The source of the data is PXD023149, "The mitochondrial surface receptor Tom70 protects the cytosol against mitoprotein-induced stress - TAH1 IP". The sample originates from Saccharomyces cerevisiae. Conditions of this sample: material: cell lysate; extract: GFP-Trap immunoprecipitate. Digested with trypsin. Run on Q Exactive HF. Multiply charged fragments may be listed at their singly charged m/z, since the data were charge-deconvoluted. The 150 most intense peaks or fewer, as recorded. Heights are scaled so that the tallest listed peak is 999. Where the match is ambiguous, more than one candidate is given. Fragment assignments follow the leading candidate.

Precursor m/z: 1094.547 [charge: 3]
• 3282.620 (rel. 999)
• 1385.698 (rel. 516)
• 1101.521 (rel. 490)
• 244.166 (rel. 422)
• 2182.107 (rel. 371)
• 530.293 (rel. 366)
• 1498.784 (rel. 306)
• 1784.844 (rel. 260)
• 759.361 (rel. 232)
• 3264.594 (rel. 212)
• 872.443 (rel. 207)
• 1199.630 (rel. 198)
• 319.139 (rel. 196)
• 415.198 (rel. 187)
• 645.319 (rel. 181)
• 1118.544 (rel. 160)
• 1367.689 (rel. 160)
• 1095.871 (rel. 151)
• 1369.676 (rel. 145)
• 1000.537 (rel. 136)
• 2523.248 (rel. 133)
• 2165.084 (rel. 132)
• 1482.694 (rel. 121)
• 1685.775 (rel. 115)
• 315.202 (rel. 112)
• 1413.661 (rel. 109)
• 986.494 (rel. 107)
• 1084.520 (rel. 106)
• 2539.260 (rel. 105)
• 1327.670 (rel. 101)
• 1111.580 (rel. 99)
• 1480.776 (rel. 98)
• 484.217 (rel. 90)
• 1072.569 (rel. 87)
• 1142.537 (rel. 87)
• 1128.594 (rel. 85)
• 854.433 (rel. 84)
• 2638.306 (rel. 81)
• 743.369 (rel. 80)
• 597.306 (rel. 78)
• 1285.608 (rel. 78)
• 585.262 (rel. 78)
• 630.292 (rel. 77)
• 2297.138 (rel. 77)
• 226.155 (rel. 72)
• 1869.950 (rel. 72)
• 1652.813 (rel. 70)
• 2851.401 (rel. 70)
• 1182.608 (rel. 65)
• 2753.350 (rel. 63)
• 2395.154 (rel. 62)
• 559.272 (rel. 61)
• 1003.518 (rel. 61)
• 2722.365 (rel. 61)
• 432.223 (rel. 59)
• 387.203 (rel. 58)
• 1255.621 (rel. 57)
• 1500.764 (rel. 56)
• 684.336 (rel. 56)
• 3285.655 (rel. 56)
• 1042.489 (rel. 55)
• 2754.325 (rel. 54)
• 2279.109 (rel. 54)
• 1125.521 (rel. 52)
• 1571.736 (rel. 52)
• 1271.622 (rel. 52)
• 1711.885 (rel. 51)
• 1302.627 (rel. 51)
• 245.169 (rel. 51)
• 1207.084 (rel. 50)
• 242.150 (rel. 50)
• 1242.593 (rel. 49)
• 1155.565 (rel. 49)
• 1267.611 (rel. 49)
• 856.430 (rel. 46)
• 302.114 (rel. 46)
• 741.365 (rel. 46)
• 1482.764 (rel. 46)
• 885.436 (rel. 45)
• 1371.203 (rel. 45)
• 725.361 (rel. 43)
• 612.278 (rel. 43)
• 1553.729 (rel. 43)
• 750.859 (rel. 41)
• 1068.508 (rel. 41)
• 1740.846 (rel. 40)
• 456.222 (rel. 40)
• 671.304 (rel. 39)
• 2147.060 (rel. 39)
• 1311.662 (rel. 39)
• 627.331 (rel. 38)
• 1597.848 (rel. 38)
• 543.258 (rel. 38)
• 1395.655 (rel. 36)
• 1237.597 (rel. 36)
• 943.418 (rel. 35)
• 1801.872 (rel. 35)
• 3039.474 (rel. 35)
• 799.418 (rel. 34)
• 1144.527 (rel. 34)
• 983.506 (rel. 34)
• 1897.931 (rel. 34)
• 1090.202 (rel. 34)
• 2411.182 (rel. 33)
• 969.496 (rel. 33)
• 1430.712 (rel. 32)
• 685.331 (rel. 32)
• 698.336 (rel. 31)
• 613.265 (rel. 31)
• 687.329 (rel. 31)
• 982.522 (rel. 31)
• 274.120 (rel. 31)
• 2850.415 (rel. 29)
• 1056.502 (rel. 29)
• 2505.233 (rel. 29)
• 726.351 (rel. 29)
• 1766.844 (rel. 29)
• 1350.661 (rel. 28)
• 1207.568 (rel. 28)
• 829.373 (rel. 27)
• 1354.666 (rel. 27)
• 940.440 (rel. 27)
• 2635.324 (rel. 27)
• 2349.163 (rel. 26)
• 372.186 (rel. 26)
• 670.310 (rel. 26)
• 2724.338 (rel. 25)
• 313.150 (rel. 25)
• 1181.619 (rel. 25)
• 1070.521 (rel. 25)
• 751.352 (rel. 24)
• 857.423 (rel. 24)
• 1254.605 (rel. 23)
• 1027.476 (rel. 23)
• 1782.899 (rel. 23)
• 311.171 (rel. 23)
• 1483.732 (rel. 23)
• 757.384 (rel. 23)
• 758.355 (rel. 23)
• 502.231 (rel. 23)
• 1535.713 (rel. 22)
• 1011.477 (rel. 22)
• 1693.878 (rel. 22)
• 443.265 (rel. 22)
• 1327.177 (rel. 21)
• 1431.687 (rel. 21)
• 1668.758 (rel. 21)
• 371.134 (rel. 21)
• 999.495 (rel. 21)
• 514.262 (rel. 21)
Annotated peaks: none
Peptide: unassigned
Observed mass: 3280.619 Da